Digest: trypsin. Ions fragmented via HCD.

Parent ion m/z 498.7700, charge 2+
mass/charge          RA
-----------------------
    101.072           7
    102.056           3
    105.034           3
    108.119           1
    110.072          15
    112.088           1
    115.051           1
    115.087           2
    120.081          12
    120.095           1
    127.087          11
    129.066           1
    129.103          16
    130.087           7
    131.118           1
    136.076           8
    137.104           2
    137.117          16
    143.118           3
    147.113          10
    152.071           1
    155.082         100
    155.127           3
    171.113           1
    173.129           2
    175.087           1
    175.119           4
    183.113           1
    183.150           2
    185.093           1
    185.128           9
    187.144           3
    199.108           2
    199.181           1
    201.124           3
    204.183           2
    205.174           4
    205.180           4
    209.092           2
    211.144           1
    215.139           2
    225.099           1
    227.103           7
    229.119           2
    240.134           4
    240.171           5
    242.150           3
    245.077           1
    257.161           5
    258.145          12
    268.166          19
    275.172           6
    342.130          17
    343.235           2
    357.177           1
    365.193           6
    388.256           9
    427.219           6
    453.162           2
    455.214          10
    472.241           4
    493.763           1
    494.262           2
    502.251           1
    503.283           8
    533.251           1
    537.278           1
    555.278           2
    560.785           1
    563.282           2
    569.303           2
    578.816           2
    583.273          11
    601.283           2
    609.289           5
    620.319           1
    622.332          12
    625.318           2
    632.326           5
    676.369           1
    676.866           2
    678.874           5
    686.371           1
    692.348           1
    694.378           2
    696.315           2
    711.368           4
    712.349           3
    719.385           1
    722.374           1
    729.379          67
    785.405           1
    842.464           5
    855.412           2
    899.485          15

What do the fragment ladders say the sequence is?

The neutral mass of the precursor (m/z 498.7700, 2+) is 995.525 Da.

Stepping through the y ions from the C-terminus, beginning from water plus a proton (19.018):
y1 147.113: +128.095 = K
y2 275.172: +128.059 = Q
y3 388.256: +113.084 = L/I
y4 503.283: +115.027 = D
y5 632.326: +129.043 = E
y6 729.379: +97.053 = P
y7 842.464: +113.085 = L/I
y8 899.485: +57.021 = G
From the last y ion up to MH+: 97.05 = P

Stepping through the b ions from the N-terminus, beginning from a proton (1.007):
b2 155.082: +154.075 = possibly G + P
b3 268.166: +113.084 = L/I
b5 494.262: +226.096 = possibly E + P
b6 609.289: +115.027 = D
b7 722.374: +113.085 = L/I
MH+ minus water minus the last b ion: 256.15 = possibly K + Q

So the match is PGLPEDLQK, and its mass works out to 995.529 Da. The masses do not tell L from I, so that choice is not read from the ladders.

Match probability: 99%
Annotated peaks:
  101.072 immonium Q
  102.056 immonium E
  127.087 a(2)
  129.103 y(1)-H2O
  130.087 y(1)-NH3
  143.118 internal GL-CO
  147.113 y(1)
  155.082 b(2)
  171.113 internal GL
  183.150 internal LP-CO
  199.108 internal PE-CO
  201.124 internal DL-CO
  209.092 internal PE-H2O
  211.144 internal LP
  227.103 internal PE
  229.119 internal DL
  240.171 a(3)
  242.150 internal LQ
  245.077 internal ED
  257.161 y(2)-H2O
  258.145 y(2)-NH3
  268.166 b(3)
  275.172 y(2)
  342.130 internal PED
  357.177 internal DLQ
  365.193 y(6)^2+
  388.256 y(3)
  455.214 internal LPED
  494.262 b(5)
  503.283 y(4)
  583.273 internal PEDLQ
  609.289 b(6)
  632.326 y(5)
  694.378 a(7)
  711.368 y(6)-H2O
  712.349 y(6)-NH3
  722.374 b(7)
  729.379 y(6)
  842.464 y(7)
  899.485 y(8)